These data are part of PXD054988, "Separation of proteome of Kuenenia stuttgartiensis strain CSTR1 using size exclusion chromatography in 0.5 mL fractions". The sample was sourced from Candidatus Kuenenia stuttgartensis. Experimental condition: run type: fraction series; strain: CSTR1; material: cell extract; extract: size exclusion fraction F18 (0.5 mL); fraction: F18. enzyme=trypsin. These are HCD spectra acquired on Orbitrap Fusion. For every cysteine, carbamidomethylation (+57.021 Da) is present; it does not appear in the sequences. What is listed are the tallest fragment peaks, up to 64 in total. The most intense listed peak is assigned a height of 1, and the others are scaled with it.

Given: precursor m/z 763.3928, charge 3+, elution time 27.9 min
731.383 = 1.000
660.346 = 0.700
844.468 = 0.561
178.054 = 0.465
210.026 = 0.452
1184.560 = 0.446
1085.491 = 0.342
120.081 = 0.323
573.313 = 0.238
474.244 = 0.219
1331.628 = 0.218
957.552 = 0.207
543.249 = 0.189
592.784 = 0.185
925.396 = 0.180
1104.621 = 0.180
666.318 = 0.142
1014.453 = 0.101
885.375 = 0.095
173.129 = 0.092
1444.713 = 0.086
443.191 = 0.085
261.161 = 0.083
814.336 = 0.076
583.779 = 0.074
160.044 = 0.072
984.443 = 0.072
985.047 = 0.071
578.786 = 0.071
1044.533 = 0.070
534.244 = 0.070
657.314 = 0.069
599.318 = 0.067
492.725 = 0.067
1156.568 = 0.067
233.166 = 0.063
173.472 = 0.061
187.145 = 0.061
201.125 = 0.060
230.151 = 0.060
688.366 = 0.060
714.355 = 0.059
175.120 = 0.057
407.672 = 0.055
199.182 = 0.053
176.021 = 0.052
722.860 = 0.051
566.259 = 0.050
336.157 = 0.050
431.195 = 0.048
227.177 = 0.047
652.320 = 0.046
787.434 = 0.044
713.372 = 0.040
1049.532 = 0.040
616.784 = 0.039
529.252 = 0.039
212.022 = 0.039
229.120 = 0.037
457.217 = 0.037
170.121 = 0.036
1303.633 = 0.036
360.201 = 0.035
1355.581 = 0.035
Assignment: SLPSRNDEDAVFLLASVNNAR (0.99)
Molecular formula: C97H158N30O34 | Calculated monoisotopic mass: 2287.1557 Da | Error: +0.4 ppm | Explained intensity: 70% | From protein: 3-hydroxyacyl-[acyl-carrier-protein] dehydratase (fabZ, Q1Q2X5) | Position in protein: 75-95 | Precursor neutral mass: 2287.157 Da
Fragment annotation:
mz,ion
175.120,y1 +R
360.201,y3 +NA
474.244,y4 +N
573.313,y5 +V
660.346,y6 +S
731.383,y7 +A
844.468,y8 +L
957.552,y9 +L
1104.621,y10 +F
1044.533,y19^2
201.125,b2 +SL
1014.453,b9
1085.491,b10 +A
543.249,b10^2
1184.560,b11 +V
592.784,b11^2
1331.628,b12 +F
666.318,b12^2
1444.713,b13 +L
722.860,b13^2
457.217,y4-NH3
713.372,y7-H2O
714.355,y7-NH3
534.244,b10-H2O^2
583.779,b11-H2O^2
657.314,b12-H2O^2
173.129,a2
1156.568,a11
1303.633,a12
199.182,int(LL-CO)
227.177,int(LL)
233.166,int(FL-CO)
261.161,int(FL)
120.081,F immonium